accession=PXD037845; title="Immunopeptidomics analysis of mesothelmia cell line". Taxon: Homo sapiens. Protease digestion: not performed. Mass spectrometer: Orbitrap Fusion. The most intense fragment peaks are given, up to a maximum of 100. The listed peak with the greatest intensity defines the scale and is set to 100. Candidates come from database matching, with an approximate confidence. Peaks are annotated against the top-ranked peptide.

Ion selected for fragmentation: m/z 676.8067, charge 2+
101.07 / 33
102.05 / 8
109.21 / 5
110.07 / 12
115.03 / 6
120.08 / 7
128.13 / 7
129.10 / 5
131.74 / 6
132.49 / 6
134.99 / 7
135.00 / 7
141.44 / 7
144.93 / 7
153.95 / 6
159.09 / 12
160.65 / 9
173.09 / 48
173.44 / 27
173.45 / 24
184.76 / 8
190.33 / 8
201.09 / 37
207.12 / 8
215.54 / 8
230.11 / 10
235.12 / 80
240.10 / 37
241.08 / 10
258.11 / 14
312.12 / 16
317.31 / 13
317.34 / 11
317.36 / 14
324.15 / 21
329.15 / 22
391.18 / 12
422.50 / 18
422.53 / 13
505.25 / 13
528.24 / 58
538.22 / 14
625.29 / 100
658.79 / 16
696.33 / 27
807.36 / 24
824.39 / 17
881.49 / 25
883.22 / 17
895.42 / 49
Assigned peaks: 391.18 y2+, 528.24 y3+, 625.29 y4+, 696.33 y5+, 824.39 y6+, 895.42 y7+, 201.09 b2+, 329.15 b3+, 312.12 b3-NH3+, 807.36 b8-H2O+, 173.09 a2+, 207.12 internal-PH-CO, 230.11 internal-EQ-CO, 235.12 internal-PH, 240.10 internal-EQ-H2O, 258.11 internal-EQ, 324.15 internal-HW, 101.07 imm Q, 102.05 imm E, 110.07 imm H, 159.09 imm W
Rank 1: AEQEAQAPHWW
Match confidence: almost certain, 99%
Molecular formula: C62H81N17O18; Theoretical neutral mass: 1351.5945 Da; Cleavages seen: 8 of 10; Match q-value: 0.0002; Protein: Large ribosomal subunit protein mL38 (MRPL38, Q96DV4); Residues: 61-71; Organism: Homo sapiens